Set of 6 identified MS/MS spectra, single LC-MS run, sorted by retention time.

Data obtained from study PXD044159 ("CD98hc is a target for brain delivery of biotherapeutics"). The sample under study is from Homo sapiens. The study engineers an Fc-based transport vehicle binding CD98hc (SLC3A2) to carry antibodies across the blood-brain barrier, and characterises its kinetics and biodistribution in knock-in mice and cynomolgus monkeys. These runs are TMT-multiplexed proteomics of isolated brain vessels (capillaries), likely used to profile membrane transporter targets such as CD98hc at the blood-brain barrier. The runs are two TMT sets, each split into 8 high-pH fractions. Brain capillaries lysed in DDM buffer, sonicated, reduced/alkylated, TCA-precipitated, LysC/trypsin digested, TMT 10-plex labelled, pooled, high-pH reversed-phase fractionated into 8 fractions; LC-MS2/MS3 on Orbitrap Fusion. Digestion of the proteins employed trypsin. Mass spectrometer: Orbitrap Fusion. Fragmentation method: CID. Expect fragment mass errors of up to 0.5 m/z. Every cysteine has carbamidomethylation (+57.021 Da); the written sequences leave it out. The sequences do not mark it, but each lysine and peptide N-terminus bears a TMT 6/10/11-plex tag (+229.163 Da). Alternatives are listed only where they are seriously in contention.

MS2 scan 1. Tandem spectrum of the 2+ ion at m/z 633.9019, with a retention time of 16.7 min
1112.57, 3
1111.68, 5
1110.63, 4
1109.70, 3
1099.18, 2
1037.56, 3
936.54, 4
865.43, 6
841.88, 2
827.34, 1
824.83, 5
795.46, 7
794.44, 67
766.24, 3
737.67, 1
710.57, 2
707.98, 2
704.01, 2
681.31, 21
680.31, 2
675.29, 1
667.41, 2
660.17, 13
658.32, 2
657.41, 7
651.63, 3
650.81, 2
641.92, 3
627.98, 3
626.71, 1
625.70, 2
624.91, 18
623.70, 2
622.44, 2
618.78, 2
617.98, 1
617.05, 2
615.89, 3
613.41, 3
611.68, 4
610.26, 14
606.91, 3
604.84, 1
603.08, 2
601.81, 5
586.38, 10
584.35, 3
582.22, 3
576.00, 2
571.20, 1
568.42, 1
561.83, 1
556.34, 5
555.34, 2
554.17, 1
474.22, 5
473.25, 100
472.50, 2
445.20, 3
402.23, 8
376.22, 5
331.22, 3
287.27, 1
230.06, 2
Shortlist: {"TAAHAIPK": "confident"}
PTMs: only the fixed ones | Mass error: +2.4 ppm | From protein: AP-3 complex subunit beta-2 (AP3B2, Q13367)
What each peak is:
1112.57, 3 (?)
1111.68, 5 (?)
1110.63, 4 (?)
1109.70, 3 (?)
1099.18, 2 (?)
1037.56, 3 (?)
936.54, 4 (y7)
865.43, 6 (y6)
841.88, 2 (?)
827.34, 1 (?)
824.83, 5 (?)
795.46, 7 (y5 isotope)
794.44, 67 (y5)
766.24, 3 (?)
737.67, 1 (?)
710.57, 2 (?)
707.98, 2 (?)
704.01, 2 (?)
681.31, 21 (b5)
680.31, 2 (?)
675.29, 1 (?)
667.41, 2 (?)
660.17, 13 (?)
658.32, 2 (y4 isotope)
657.41, 7 (y4)
651.63, 3 (?)
650.81, 2 (?)
641.92, 3 (?)
627.98, 3 (?)
626.71, 1 (?)
625.70, 2 (?)
624.91, 18 (precursor-H2O++)
623.70, 2 (?)
622.44, 2 (?)
618.78, 2 (?)
617.98, 1 (?)
617.05, 2 (?)
615.89, 3 (?)
613.41, 3 (?)
611.68, 4 (?)
610.26, 14 (b4)
606.91, 3 (?)
604.84, 1 (?)
603.08, 2 (?)
601.81, 5 (?)
586.38, 10 (y3)
584.35, 3 (?)
582.22, 3 (?)
576.00, 2 (?)
571.20, 1 (?)
568.42, 1 (?)
561.83, 1 (?)
556.34, 5 (?)
555.34, 2 (?)
554.17, 1 (?)
474.22, 5 (?)
473.25, 100 (y2 or b3)
472.50, 2 (?)
445.20, 3 (a3)
402.23, 8 (b2)
376.22, 5 (y1)
331.22, 3 (b1)
287.27, 1 (?)
230.06, 2 (?)

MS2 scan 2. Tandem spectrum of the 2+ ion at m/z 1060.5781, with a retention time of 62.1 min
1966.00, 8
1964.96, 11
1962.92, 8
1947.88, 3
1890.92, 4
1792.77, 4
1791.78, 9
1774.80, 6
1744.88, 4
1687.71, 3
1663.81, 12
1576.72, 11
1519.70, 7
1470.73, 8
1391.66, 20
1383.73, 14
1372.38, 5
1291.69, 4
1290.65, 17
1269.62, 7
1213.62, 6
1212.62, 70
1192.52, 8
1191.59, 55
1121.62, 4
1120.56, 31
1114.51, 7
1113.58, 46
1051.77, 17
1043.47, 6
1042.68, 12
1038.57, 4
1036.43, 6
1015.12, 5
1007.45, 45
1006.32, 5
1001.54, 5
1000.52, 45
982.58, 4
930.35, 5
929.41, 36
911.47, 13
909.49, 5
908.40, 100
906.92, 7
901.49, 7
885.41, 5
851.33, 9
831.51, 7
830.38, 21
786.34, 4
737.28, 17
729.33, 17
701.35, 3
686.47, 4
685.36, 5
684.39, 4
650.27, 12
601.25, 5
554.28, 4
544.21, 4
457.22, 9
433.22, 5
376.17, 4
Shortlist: {"VQSGQTVALVGNSGCGK": "confident"}
PTMs: only the fixed ones | Mass error: -2.1 ppm | From protein: ATP-dependent translocase ABCB1 (ABCB1, P08183)
What each peak is:
1966.00, 8 (?)
1964.96, 11 (?)
1962.92, 8 (?)
1947.88, 3 (?)
1890.92, 4 (?)
1792.77, 4 (y16 isotope)
1791.78, 9 (y16)
1774.80, 6 (y16-NH3)
1744.88, 4 (b16)
1687.71, 3 (b15)
1663.81, 12 (y15)
1576.72, 11 (y14)
1519.70, 7 (y13)
1470.73, 8 (b13)
1391.66, 20 (y12)
1383.73, 14 (b12)
1372.38, 5 (?)
1291.69, 4 (y11 isotope)
1290.65, 17 (y11)
1269.62, 7 (b11)
1213.62, 6 (b10 isotope)
1212.62, 70 (b10)
1192.52, 8 (y10 isotope)
1191.59, 55 (y10)
1121.62, 4 (y9 isotope)
1120.56, 31 (y9)
1114.51, 7 (b9 isotope)
1113.58, 46 (b9)
1051.77, 17 (precursor-H2O++)
1043.47, 6 (?)
1042.68, 12 (?)
1038.57, 4 (?)
1036.43, 6 (?)
1015.12, 5 (?)
1007.45, 45 (y8)
1006.32, 5 (?)
1001.54, 5 (b8 isotope)
1000.52, 45 (b8)
982.58, 4 (b8-H2O)
930.35, 5 (b7 isotope)
929.41, 36 (b7)
911.47, 13 (b7-H2O)
909.49, 5 (y7 isotope)
908.40, 100 (y7)
906.92, 7 (?)
901.49, 7 (a7)
885.41, 5 (?)
851.33, 9 (y6)
831.51, 7 (b6 isotope)
830.38, 21 (b6)
786.34, 4 (?)
737.28, 17 (y5)
729.33, 17 (b5)
701.35, 3 (a5)
686.47, 4 (?)
685.36, 5 (?)
684.39, 4 (?)
650.27, 12 (y4)
601.25, 5 (b4)
554.28, 4 (?)
544.21, 4 (b3)
457.22, 9 (b2)
433.22, 5 (y2)
376.17, 4 (y1)

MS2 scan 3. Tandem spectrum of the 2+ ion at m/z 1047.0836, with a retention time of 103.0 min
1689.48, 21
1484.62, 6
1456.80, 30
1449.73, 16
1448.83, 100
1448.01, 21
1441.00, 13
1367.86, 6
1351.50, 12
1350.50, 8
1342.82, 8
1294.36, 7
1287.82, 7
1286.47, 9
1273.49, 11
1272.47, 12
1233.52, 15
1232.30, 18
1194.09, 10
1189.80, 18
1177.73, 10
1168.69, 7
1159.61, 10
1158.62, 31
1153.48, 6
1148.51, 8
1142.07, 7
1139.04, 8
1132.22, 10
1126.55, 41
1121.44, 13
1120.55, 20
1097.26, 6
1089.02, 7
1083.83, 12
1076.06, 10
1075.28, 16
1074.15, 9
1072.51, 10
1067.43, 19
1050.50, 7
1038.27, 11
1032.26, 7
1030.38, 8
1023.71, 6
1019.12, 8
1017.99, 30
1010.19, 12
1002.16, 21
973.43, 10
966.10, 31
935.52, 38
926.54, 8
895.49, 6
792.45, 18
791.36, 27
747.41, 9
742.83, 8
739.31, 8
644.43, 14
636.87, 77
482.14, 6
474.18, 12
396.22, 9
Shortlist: {"SATGNSILGQPVFESK": "probable"}
PTMs: only the fixed ones | Mass error: -2.1 ppm | From protein: GTPase IMAP family member 5 (GIMAP5, Q96F15)
What each peak is:
1689.48, 21 (?)
1484.62, 6 (b13-NH3)
1456.80, 30 (?)
1449.73, 16 (?)
1448.83, 100 (?)
1448.01, 21 (?)
1441.00, 13 (?)
1367.86, 6 (?)
1351.50, 12 (?)
1350.50, 8 (?)
1342.82, 8 (?)
1294.36, 7 (?)
1287.82, 7 (?)
1286.47, 9 (?)
1273.49, 11 (?)
1272.47, 12 (?)
1233.52, 15 (?)
1232.30, 18 (?)
1194.09, 10 (?)
1189.80, 18 (?)
1177.73, 10 (?)
1168.69, 7 (?)
1159.61, 10 (b10 isotope)
1158.62, 31 (b10)
1153.48, 6 (?)
1148.51, 8 (?)
1142.07, 7 (?)
1139.04, 8 (?)
1132.22, 10 (?)
1126.55, 41 (?)
1121.44, 13 (y8 isotope)
1120.55, 20 (y8)
1097.26, 6 (?)
1089.02, 7 (?)
1083.83, 12 (?)
1076.06, 10 (?)
1075.28, 16 (?)
1074.15, 9 (?)
1072.51, 10 (?)
1067.43, 19 (?)
1050.50, 7 (?)
1038.27, 11 (precursor-H2O++)
1032.26, 7 (?)
1030.38, 8 (b9)
1023.71, 6 (?)
1019.12, 8 (?)
1017.99, 30 (?)
1010.19, 12 (?)
1002.16, 21 (?)
973.43, 10 (b8)
966.10, 31 (?)
935.52, 38 (y6)
926.54, 8 (?)
895.49, 6 (?)
792.45, 18 (?)
791.36, 27 (?)
747.41, 9 (b6)
742.83, 8 (?)
739.31, 8 (y4)
644.43, 14 (?)
636.87, 77 (?)
482.14, 6 (?)
474.18, 12 (?)
396.22, 9 (?)

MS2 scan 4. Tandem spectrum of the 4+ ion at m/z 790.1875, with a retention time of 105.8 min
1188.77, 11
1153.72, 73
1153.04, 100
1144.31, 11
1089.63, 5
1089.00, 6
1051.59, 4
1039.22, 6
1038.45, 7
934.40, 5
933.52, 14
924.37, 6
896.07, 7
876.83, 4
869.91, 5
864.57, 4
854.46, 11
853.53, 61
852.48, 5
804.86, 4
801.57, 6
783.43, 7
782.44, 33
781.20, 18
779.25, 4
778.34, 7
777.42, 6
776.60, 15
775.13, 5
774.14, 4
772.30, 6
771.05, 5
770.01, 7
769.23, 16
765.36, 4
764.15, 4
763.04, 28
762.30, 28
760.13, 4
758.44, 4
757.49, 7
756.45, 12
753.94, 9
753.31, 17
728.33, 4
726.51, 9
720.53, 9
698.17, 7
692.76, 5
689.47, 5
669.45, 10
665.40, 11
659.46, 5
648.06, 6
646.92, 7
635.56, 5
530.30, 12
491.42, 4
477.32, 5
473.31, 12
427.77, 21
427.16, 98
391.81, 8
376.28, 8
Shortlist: {"APASLLPPAPEHSPPSSPLTQPPEGPK": "confident"}
PTMs: only the fixed ones | Mass error: -0.5 ppm | From protein: Nitric oxide synthase 3 (NOS3, P29474)
What each peak is:
1188.77, 11 (y21++)
1153.72, 73 (?)
1153.04, 100 (b21++)
1144.31, 11 (b21-H2O++)
1089.63, 5 (?)
1089.00, 6 (?)
1051.59, 4 (?)
1039.22, 6 (?)
1038.45, 7 (?)
934.40, 5 (?)
933.52, 14 (b17++)
924.37, 6 (?)
896.07, 7 (?)
876.83, 4 (?)
869.91, 5 (?)
864.57, 4 (?)
854.46, 11 (y6 isotope)
853.53, 61 (y6)
852.48, 5 (?)
804.86, 4 (?)
801.57, 6 (?)
783.43, 7 (?)
782.44, 33 (y13++ or b6)
781.20, 18 (?)
779.25, 4 (?)
778.34, 7 (?)
777.42, 6 (?)
776.60, 15 (?)
775.13, 5 (?)
774.14, 4 (?)
772.30, 6 (?)
771.05, 5 (?)
770.01, 7 (?)
769.23, 16 (?)
765.36, 4 (?)
764.15, 4 (?)
763.04, 28 (?)
762.30, 28 (?)
760.13, 4 (?)
758.44, 4 (?)
757.49, 7 (y5 isotope)
756.45, 12 (y5)
753.94, 9 (?)
753.31, 17 (?)
728.33, 4 (?)
726.51, 9 (?)
720.53, 9 (?)
698.17, 7 (?)
692.76, 5 (?)
689.47, 5 (?)
669.45, 10 (b5)
665.40, 11 (?)
659.46, 5 (y4)
648.06, 6 (?)
646.92, 7 (y10++)
635.56, 5 (?)
530.30, 12 (y3)
491.42, 4 (?)
477.32, 5 (?)
473.31, 12 (y2)
427.77, 21 (?)
427.16, 98 (y6++)
391.81, 8 (?)
376.28, 8 (y1)

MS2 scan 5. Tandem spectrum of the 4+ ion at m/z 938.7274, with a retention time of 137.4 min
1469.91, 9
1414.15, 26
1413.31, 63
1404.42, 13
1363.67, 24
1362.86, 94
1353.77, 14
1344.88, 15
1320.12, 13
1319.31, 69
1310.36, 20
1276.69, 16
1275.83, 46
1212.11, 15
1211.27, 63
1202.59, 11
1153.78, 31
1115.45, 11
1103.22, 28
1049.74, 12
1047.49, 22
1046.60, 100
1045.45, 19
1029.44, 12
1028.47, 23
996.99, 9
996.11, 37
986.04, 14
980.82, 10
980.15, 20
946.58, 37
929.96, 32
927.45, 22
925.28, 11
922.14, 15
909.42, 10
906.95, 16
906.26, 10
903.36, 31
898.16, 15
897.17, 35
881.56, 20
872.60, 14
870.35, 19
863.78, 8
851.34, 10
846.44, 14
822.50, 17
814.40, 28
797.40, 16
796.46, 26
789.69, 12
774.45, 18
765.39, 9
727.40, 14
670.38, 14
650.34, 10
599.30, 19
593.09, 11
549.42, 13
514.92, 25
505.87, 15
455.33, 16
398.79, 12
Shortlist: {"AIGQAGSLTSSEDTLTVVTADHSHVFTFGGYTPR": "confident"}
PTMs: only the fixed ones | Mass error: +3.0 ppm | From protein: Alkaline phosphatase, tissue-nonspecific isozyme (ALPL, P05186)
What each peak is:
1469.91, 9 (y27++ or b27-NH3++)
1414.15, 26 (?)
1413.31, 63 (y26++)
1404.42, 13 (?)
1363.67, 24 (?)
1362.86, 94 (y25++)
1353.77, 14 (?)
1344.88, 15 (?)
1320.12, 13 (?)
1319.31, 69 (y24++)
1310.36, 20 (?)
1276.69, 16 (?)
1275.83, 46 (y23++)
1212.11, 15 (?)
1211.27, 63 (y22++)
1202.59, 11 (b11)
1153.78, 31 (y21++)
1115.45, 11 (?)
1103.22, 28 (y20++)
1049.74, 12 (?)
1047.49, 22 (?)
1046.60, 100 (y19++)
1045.45, 19 (y9)
1029.44, 12 (?)
1028.47, 23 (?)
996.99, 9 (?)
996.11, 37 (y18++)
986.04, 14 (b27+++)
980.82, 10 (?)
980.15, 20 (?)
946.58, 37 (y17++)
929.96, 32 (?)
927.45, 22 (b8)
925.28, 11 (?)
922.14, 15 (b17-H2O++)
909.42, 10 (b8-H2O)
906.95, 16 (?)
906.26, 10 (?)
903.36, 31 (b25+++)
898.16, 15 (?)
897.17, 35 (y16++ or b25-H2O+++)
881.56, 20 (?)
872.60, 14 (?)
870.35, 19 (b24+++)
863.78, 8 (?)
851.34, 10 (?)
846.44, 14 (y15++)
822.50, 17 (?)
814.40, 28 (b7)
797.40, 16 (?)
796.46, 26 (b7-H2O)
789.69, 12 (?)
774.45, 18 (?)
765.39, 9 (?)
727.40, 14 (b6)
670.38, 14 (b5)
650.34, 10 (y6)
599.30, 19 (b4)
593.09, 11 (y5)
549.42, 13 (?)
514.92, 25 (?)
505.87, 15 (?)
455.33, 16 (?)
398.79, 12 (?)

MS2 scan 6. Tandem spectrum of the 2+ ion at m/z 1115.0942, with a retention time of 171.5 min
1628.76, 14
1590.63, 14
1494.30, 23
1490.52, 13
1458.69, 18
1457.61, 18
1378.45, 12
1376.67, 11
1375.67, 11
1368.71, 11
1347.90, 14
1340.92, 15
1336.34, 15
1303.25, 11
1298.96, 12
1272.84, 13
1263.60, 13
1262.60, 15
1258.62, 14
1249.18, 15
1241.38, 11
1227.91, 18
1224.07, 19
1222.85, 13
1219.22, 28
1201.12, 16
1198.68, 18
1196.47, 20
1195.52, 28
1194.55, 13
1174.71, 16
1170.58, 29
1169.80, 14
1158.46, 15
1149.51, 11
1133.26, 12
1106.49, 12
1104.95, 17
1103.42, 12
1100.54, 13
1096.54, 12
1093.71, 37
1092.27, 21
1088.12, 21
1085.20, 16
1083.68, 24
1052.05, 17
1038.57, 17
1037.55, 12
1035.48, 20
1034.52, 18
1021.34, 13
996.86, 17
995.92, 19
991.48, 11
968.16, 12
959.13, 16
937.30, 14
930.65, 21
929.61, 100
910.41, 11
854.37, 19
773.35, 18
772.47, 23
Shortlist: {"AAVMHDILDMMPEGIK": "probable"}
PTMs: only the fixed ones | Mass error: -1.5 ppm | From protein: Pre-mRNA-processing-splicing factor 8 (PRPF8, Q6P2Q9)
What each peak is:
1628.76, 14 (?)
1590.63, 14 (?)
1494.30, 23 (?)
1490.52, 13 (?)
1458.69, 18 (b11 isotope)
1457.61, 18 (b11)
1378.45, 12 (?)
1376.67, 11 (y10 isotope)
1375.67, 11 (y10)
1368.71, 11 (?)
1347.90, 14 (?)
1340.92, 15 (?)
1336.34, 15 (?)
1303.25, 11 (?)
1298.96, 12 (?)
1272.84, 13 (?)
1263.60, 13 (y9 isotope)
1262.60, 15 (y9)
1258.62, 14 (?)
1249.18, 15 (?)
1241.38, 11 (?)
1227.91, 18 (?)
1224.07, 19 (?)
1222.85, 13 (?)
1219.22, 28 (?)
1201.12, 16 (?)
1198.68, 18 (?)
1196.47, 20 (b9 isotope)
1195.52, 28 (b9)
1194.55, 13 (?)
1174.71, 16 (?)
1170.58, 29 (?)
1169.80, 14 (?)
1158.46, 15 (?)
1149.51, 11 (y8)
1133.26, 12 (?)
1106.49, 12 (?)
1104.95, 17 (?)
1103.42, 12 (?)
1100.54, 13 (?)
1096.54, 12 (?)
1093.71, 37 (?)
1092.27, 21 (?)
1088.12, 21 (?)
1085.20, 16 (?)
1083.68, 24 (?)
1052.05, 17 (?)
1038.57, 17 (?)
1037.55, 12 (?)
1035.48, 20 (?)
1034.52, 18 (y7)
1021.34, 13 (?)
996.86, 17 (?)
995.92, 19 (?)
991.48, 11 (?)
968.16, 12 (?)
959.13, 16 (?)
937.30, 14 (?)
930.65, 21 (?)
929.61, 100 (y14++)
910.41, 11 (?)
854.37, 19 (b6)
773.35, 18 (?)
772.47, 23 (y5)